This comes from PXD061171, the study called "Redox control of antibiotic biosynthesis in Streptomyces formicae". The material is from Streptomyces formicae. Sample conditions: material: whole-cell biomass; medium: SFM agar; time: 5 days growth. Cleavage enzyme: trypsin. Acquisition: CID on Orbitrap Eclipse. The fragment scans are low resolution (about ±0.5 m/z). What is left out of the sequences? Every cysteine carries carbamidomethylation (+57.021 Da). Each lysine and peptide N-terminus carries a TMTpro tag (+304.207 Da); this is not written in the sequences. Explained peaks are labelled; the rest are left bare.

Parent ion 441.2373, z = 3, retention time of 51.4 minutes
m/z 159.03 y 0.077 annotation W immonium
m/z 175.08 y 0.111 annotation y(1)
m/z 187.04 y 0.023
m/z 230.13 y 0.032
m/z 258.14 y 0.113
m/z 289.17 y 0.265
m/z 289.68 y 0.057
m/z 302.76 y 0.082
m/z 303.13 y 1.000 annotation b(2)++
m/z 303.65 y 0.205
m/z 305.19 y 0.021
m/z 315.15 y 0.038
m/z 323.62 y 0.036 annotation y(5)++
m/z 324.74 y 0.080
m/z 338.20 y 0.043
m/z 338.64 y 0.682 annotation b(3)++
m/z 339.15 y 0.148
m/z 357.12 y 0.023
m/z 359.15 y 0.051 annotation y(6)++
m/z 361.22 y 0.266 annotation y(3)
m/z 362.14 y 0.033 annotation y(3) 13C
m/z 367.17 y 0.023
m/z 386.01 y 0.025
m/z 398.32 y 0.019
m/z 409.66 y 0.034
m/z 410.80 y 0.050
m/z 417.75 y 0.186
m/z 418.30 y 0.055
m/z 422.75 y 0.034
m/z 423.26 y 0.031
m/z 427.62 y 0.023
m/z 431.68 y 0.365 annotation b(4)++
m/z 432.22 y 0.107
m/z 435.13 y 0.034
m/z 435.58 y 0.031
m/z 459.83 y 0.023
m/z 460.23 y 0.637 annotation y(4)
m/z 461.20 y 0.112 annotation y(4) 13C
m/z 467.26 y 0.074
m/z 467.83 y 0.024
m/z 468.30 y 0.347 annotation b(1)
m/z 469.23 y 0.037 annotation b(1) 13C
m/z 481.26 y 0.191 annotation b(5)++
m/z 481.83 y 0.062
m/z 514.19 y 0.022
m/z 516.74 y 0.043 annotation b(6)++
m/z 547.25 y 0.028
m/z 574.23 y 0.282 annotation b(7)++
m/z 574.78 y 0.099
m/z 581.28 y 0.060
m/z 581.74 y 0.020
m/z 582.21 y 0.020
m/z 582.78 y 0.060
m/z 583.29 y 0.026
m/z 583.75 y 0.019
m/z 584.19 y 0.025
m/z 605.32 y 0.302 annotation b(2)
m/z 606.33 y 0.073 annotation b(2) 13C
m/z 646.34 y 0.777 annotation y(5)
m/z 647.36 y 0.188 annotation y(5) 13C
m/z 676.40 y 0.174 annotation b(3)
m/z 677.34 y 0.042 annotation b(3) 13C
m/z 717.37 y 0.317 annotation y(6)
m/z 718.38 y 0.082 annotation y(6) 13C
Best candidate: YHAWVADR
Confidence: firm, 99%
Alternative assignments: none in contention
Molecular formula: C55[13C]7H89N15[15N]2O15
Error: +0.1 ppm
Matched intensity: 73%
Bonds covered: 7 of 7
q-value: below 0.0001
From protein: Tricorn protease homolog (KY5_2665c, A0A291Q885)
Precursor neutral mass: 1320.690 Da
Residues the ladder does not order: none